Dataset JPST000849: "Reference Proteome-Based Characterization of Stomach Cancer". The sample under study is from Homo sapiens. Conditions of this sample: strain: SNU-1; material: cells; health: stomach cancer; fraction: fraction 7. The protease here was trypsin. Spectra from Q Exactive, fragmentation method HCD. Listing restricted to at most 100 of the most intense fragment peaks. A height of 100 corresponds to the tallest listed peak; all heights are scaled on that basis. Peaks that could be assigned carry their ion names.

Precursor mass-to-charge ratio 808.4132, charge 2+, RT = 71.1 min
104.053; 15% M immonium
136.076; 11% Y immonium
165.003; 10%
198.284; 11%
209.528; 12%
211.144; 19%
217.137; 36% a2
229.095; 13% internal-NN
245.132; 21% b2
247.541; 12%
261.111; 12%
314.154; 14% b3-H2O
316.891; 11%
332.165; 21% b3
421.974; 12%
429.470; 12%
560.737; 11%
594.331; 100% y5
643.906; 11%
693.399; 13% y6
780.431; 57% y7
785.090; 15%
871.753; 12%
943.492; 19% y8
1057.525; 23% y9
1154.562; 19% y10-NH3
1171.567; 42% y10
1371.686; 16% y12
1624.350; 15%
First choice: MLSLNNYSVPQSTR[Label:13C(6)]
Certainty: 99%
Elemental formula: C62[13C]6H112N20O23S
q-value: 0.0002